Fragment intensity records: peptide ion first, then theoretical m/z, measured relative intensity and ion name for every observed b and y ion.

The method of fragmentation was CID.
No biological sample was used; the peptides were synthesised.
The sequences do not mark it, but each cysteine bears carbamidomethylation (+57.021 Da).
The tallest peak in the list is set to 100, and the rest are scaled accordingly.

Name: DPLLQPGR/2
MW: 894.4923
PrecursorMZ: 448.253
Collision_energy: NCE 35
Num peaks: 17
175.119 2 y1
213.087 6 b2
229.130 1 y4^2+
232.140 1 y2
285.672 1 y5^2+
326.171 66 b3
329.193 81 y3
342.214 14 y6^2+
390.740 17 y7^2+
439.255 84 b4
457.252 100 y4
567.314 50 b5
570.336 67 y5
664.366 1 b6
683.420 16 y6
721.388 1 b7
780.473 1 y7

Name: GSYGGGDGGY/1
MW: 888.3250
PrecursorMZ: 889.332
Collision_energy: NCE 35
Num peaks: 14
296.124 1 y3
308.124 1 b3
365.146 4 b4
411.151 12 y4
422.167 4 b5
468.173 22 y5
479.188 7 b6
525.194 29 y6
582.215 73 y7
594.215 27 b7
651.237 17 b8
708.258 31 b9
745.279 100 y8
832.311 3 y9

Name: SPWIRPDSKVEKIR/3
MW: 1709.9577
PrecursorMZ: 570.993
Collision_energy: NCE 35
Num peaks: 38
175.119 8 y1
185.092 2 b2
273.174 1 y4^2+
288.203 3 y2
320.682 1 b5^2+
322.708 7 y5^2+
369.208 2 b6^2+
371.171 18 b3
386.756 2 y6^2+
416.298 11 y3
426.722 2 b7^2+
430.272 100 y7^2+
470.238 2 b8^2+
484.255 3 b4
487.785 1 y8^2+
534.285 10 b9^2+
536.311 15 y9^2+
545.341 25 y4
583.819 6 b10^2+
614.362 11 y10^2+
640.357 5 b5
644.409 32 y5
648.341 4 b11^2+
670.904 20 y11^2+
712.388 3 b12^2+
737.409 2 b6
763.944 70 y12^2+
768.930 4 b13^2+
772.504 2 y6
812.470 3 y13^2+
852.436 52 b7
859.536 4 y7
939.468 2 b8
974.563 1 y8
1067.563 3 b9
1071.616 1 y9
1166.632 1 b10
1295.674 1 b11

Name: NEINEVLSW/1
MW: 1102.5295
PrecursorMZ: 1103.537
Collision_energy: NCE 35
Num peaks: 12
357.177 11 b3
405.213 2 y3
471.220 3 b4
504.282 6 y4
600.262 24 b5
633.324 4 y5
699.331 67 b6
747.367 10 y6
812.415 79 b7
860.451 8 y7
899.447 100 b8
989.494 1 y8

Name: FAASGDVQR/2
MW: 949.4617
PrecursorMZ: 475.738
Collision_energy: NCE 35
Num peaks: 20
175.119 3 y1
219.113 43 b2
259.140 1 y4^2+
287.651 1 y5^2+
290.150 14 b3
303.178 4 y2
331.167 2 y6^2+
366.685 9 y7^2+
377.182 10 b4
402.204 7 y8^2+
402.246 7 y3
434.203 3 b5
517.273 7 y4
549.230 3 b6
574.294 36 y5
648.299 2 b7
661.326 46 y6
732.363 100 y7
776.357 3 b8
803.401 7 y8

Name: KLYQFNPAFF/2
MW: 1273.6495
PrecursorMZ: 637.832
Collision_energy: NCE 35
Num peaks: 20
242.186 1 b2
313.155 26 y2
340.692 1 b5^2+
384.192 1 y3
397.713 1 b6^2+
405.250 4 b3
446.240 3 b7^2+
481.758 46 b8^2+
533.308 6 b4
555.293 100 b9^2+
595.287 9 y5
680.377 12 b5
742.356 4 y6
794.420 29 b6
870.414 3 y7
891.472 1 b7
962.509 53 b8
1033.478 2 y8
1109.578 18 b9
1146.562 1 y9

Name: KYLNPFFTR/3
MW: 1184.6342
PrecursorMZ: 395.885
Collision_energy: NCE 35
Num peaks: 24
175.119 1 y1
203.128 1 b3^2+
212.121 4 y3^2+
260.150 1 b4^2+
276.167 7 y2
285.655 1 y4^2+
292.166 1 b2
308.676 17 b5^2+
334.182 25 y5^2+
382.211 42 b6^2+
405.250 3 b3
423.235 100 y3
447.745 2 y7^2+
455.745 4 b7^2+
506.269 1 b8^2+
519.293 20 b4
529.277 1 y8^2+
570.303 4 y4
616.345 19 b5
667.356 1 y5
763.414 2 b6
781.399 1 y6
894.483 1 y7
910.482 1 b7

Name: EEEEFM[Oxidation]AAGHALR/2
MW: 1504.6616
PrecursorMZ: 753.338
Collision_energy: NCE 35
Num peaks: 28
259.092 8 b2
288.203 9 y2
348.201 1 y7^2+
359.240 20 y3
388.135 8 b3
495.253 12 y9^2+
496.299 25 y4
517.178 7 b4
553.320 96 y5
559.774 15 y10^2+
574.222 3 b10^2+
624.296 100 y11^2+
624.358 100 y6
664.246 9 b5
666.282 1 b12^2+
688.817 13 y12^2+
695.395 75 y7
811.281 6 b6
842.430 44 y8
882.319 7 b7
953.356 15 b8
989.499 42 y9
1010.377 5 b9
1118.541 17 y10
1147.436 15 b10
1218.473 10 b11
1247.584 6 y11
1331.557 16 b12